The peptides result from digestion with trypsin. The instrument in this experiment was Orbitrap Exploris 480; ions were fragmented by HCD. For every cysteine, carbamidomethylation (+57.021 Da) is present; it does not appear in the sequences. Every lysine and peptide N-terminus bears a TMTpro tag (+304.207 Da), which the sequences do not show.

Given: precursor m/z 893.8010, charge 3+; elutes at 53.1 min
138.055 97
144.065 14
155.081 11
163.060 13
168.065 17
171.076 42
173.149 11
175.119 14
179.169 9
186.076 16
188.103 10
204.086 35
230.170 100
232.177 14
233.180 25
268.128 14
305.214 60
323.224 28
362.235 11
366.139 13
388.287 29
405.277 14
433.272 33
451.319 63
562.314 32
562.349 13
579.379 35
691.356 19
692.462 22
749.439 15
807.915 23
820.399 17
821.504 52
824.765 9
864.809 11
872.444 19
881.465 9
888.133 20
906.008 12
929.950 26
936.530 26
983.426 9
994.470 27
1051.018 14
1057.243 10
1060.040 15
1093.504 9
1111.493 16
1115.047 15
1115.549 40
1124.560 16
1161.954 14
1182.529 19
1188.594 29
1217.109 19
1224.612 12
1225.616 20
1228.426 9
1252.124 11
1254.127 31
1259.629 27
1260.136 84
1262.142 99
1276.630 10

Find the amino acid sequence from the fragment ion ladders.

With m/z 893.8010 and charge 3+, the precursor has a neutral mass of 2678.381 Da.

The y-ion series, read from the C-terminus, with a start of 19.018 (water plus a proton):
y1 451.319: +432.301 = K(+304.21)
y2 579.379: +128.060 = Q
y3 692.462: +113.083 = L/I
y4 821.504: +129.042 = E
y5 936.530: +115.026 = D
Mass difference, last y ion to MH+: 1742.86 = an unread stretch

Take a proton (1.007) as the start and read the b series from the N-terminus:
b1 433.272: +432.265 = Q with the terminal +304.21
b2 562.314: +129.042 = E
b3 691.356: +129.042 = E
b4 820.399: +129.043 = E
b5 983.426: +163.027 = M(+31.99)
b6 1111.493: +128.067 = Q
b7 1182.529: +71.036 = A

From b 1182.529, y 936.530 and the neutral mass: 561.34 = a gap that could be E + K(+304.21)

So far the sequence reads QEEEM(diox)QA[561.34]DELQK, with masses in place of the unread parts. L is written for L/I.

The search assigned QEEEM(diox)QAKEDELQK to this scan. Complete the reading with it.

- K(tmtpro)E: calculated 561.345, observed 561.34
Its calculated mass is 2678.389 Da, and the precursor gives 2678.381.

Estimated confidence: fairly confident
Marked peaks: 451.319 y1; 305.214 cleaved tag; 821.504 y4; 1115.549 y13-NH3²⁺; 579.379 y2; 433.272 b1; 562.314 b2; 994.470 b11²⁺; 936.530 y5; 929.950 b10²⁺; 807.915 b8²⁺; 692.462 y3; 888.133 precursor-NH3³⁺; 691.356 b3; 872.444 b9²⁺; 1182.529 b7; 820.399 b4; 1111.493 b6; 1115.047 b13²⁺; 749.439 y7²⁺; 1051.018 b12²⁺; 405.277 a1; 562.349 y2-NH3; 983.426 b5